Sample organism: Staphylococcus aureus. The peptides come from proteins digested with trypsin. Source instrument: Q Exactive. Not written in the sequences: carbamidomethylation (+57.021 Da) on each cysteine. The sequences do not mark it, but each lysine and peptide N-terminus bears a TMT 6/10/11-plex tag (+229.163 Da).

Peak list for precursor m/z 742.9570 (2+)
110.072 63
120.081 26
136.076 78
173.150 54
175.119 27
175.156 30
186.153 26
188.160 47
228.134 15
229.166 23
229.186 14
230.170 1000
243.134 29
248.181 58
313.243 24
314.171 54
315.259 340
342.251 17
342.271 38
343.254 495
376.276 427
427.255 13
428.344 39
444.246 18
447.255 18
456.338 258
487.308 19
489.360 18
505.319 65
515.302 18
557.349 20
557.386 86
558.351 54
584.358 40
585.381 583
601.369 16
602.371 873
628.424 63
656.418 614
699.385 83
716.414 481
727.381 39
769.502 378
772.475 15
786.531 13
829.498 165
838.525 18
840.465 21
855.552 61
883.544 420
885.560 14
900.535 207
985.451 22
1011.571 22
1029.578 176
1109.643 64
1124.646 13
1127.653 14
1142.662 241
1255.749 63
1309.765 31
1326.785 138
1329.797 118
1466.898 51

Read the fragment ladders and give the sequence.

The precursor has m/z 742.9570 and charge 2+, which gives a neutral mass of 1483.899 Da.

For the y series, read from the C-terminus and start from water plus a proton (19.018):
y1 376.276: +357.258 = K(+229.16)
y2 505.319: +129.043 = E
y3 602.371: +97.052 = P
y4 716.414: +114.043 = N
y5 829.498: +113.084 = L/I
y6 900.535: +71.037 = A
y7 1029.578: +129.043 = E
y8 1142.662: +113.084 = L/I
Mass difference, last y ion to MH+: 342.24 = L/I with the terminal +229.16

With a proton (1.007) as the starting point, the b ladder from the N-terminus reads:
b1 343.254: +342.247 = L/I with the terminal +229.16
b2 456.338: +113.084 = L/I
b3 585.381: +129.043 = E
b4 656.418: +71.037 = A
b5 769.502: +113.084 = L/I
b6 883.544: +114.042 = N
b8 1109.643: +226.099 = a gap that may be E + P (this step gives no order)
Interval from the last b ion to the full peptide (MH+ less H2O): 357.25 = K(+229.16)

The peptide comes out as ILEAINPEK, calculated mass 1483.902 Da. These steps cannot tell L from I.

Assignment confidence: 99%
Labelled peaks: 228.134 is internal-IN, 230.170 is tag ion, 243.134 is internal-LE, 314.171 is internal-LEA, 315.259 is a1, 343.254 is b1, 376.276 is y1, 427.255 is internal-LEAI, 428.344 is a2, 456.338 is b2, 487.308 is y2-H2O, 505.319 is y2, 557.386 is a3, 584.358 is y3-H2O, 585.381 is b3, 602.371 is y3, 628.424 is a4, 656.418 is b4, 699.385 is y4-NH3, 716.414 is y4, 769.502 is b5, 829.498 is y5, 855.552 is a6, 883.544 is b6, 900.535 is y6, 1011.571 is y7-H2O, 1029.578 is y7, 1109.643 is b8, 1124.646 is y8-H2O, 1142.662 is y8